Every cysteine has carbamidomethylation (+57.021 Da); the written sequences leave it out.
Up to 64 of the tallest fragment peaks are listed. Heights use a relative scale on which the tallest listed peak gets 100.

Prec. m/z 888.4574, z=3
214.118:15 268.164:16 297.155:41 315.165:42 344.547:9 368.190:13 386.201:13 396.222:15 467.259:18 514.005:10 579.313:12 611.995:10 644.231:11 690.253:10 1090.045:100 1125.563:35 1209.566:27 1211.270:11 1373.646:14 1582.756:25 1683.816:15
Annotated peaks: y21++ = 1090.045 | b3+ = 315.165 | b3-H2O+ = 297.155 | y22++ = 1125.563 | y12+ = 1209.566 | y15+ = 1582.756 | b5-H2O+ = 467.259 | int. VAP = 268.164 | b2+ = 214.118 | y16+ = 1683.816 | b4-H2O+ = 396.222 | int. NTVA = 386.201
Ranked matches:
1. VNTVAPGLIDTPIYGEGEGSEAFKAK: 0.90
Modifications: none
Molecular formula: C119H187N29O40
Theoretical neutral mass: 2662.3490 Da
Precursor mass error: +0.5 ppm
Explained intensity: 78%
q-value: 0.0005
Observed mass: 2662.350 Da

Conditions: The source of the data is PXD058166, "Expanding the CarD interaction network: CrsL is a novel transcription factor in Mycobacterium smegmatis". Sample: Mycolicibacterium smegmatis. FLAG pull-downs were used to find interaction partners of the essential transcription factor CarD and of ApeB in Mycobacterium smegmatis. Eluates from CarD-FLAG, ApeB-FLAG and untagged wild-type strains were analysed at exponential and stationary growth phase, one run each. The sample: material: cells; genotype: CarD-FLAG; treatment: anhydrotetracycline induction; dose: 1 ng/mL anhydrotetracycline; time: stationary phase (24 h); medium: Middlebrook 7H9 with 0.2% glycerol and 0.05% Tween 80; extract: anti-FLAG immunoprecipitation eluate. The digesting enzyme was trypsin. Which instrument and fragmentation? Orbitrap Fusion Lumos and HCD.